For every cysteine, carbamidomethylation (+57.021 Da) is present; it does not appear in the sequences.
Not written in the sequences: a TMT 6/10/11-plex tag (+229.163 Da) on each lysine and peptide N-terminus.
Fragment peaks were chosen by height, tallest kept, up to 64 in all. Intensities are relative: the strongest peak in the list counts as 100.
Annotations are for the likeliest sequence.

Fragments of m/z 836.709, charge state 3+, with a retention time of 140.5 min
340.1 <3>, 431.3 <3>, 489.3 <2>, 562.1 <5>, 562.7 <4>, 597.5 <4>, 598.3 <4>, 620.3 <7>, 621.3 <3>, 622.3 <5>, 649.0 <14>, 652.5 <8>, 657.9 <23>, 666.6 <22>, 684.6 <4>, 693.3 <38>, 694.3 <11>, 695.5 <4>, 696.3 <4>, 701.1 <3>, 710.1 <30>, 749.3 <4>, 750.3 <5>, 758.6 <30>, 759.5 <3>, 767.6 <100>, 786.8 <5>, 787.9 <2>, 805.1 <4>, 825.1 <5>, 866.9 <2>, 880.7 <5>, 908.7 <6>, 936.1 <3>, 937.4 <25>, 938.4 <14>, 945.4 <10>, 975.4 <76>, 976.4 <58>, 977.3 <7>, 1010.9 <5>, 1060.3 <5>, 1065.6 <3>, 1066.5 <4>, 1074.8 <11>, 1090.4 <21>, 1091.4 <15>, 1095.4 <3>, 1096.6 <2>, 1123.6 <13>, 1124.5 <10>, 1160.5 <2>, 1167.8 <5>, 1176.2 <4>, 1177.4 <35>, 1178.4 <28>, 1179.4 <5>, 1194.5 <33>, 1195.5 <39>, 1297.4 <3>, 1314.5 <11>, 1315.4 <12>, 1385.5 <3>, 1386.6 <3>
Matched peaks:
mz,ion
489.3,y3
620.3,y4
749.3,y5
975.4,y7
1090.4,y8
1177.4,y9
1314.5,y10
657.9,y10^2+
1385.5,y11
622.3,b3
937.4,b6
1123.6,b7
1194.5,b8
666.6,b9^2+
710.1,b10^2+
767.6,b11^2+
945.4,b14^2+
1074.8,b16^2+
1160.5,y9-17
693.3,b4 or y11^2+
621.3,y4 isotope
938.4,b6 isotope
976.4,y7 isotope
1091.4,y8 isotope
1124.5,b7 isotope
1178.4,y9 isotope
1386.6,y11 isotope
Leading candidate: CTMAPFWAHSDPEEMQWR
Est. probability: 99%
Molecular formula: C108[13C]4H159N28[15N]O31S3 | Calculated monoisotopic mass: 2507.1023 Da | Bond coverage: 11 of 17 | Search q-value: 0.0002 | Organism: Homo sapiens

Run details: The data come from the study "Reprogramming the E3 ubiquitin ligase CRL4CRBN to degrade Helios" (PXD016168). Source organism: Homo sapiens. Sample conditions: run type: fraction series; strain: Jurkat; material: cells; health: T-cell acute lymphoblastic leukemia cell line; time: 4 hours; tmt channels: vehicle (DMSO) x3, ALV1 1 µM, ALV2 1 µM; fraction: 1. The protease here was trypsin. Which instrument and fragmentation? Orbitrap Fusion Lumos and CID. Expect fragment mass errors of up to 0.5 m/z.